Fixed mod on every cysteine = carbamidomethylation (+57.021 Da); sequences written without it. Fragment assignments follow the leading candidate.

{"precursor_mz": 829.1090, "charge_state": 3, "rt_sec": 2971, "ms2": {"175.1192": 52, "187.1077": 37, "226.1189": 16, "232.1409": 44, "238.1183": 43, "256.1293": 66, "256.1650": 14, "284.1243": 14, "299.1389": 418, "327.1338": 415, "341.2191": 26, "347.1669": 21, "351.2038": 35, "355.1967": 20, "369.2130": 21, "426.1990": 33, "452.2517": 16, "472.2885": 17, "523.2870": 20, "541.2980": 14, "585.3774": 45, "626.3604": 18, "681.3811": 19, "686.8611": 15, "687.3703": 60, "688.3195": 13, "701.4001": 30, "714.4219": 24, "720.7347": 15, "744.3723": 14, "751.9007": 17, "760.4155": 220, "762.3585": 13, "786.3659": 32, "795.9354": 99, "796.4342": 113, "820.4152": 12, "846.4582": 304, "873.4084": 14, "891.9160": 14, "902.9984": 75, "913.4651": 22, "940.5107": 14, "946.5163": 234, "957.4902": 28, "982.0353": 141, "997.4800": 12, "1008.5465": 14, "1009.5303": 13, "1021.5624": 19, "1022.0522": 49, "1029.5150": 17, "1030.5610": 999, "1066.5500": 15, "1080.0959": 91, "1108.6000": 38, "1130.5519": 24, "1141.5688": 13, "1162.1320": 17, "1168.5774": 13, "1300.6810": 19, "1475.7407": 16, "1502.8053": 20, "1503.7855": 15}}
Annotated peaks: y1 (175.1192) | y4 (472.2885) | y5 (585.3774) | y6 (714.4219) | y8 (940.5107) | y10 (1108.6000) | y14 2+ (760.4155) | y15 2+ (795.9354) | y16 2+ (846.4582) | y17 2+ (902.9984) | y18 2+ (946.5163) | y19 2+ (982.0353) | y20 2+ (1030.5610) | y21 2+ (1080.0959) | b2 (327.1338) | b3 (426.1990) | y14-NH3 (1502.8053) | y14-NH3 2+ (751.9007) | y20-H2O 2+ (1021.5624) | y20-NH3 2+ (1022.0522) | a2 (299.1389) | int(PAS-H2O) (238.1183) | int(PAS) (256.1293) | int(VPAS) (355.1967) | int(PASI) (369.2130) | int(PASITA) (541.2980) | y15 2+ 13C (796.4342)
Putative peptide: YYVPASITAPSARPAPEELPSLR
Assignment confidence: 99%
Modified residues: none
Molecular formula: C113H177N29O34
Precursor mass error: +1.6 ppm
Explained intensity: 83%
Backbone bonds with an ion: 14 of 22
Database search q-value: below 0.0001
From protein: ABC transporter ATP-binding protein (FRAAL1581, Q0RQD9)
Position in protein: 527-549
Organism: Frankia alni

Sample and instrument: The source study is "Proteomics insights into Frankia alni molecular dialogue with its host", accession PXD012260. Biological source: Frankia alni ACN14a. Sample details: strain: ACN14a. The proteins were cleaved with trypsin. Measured on Q Exactive.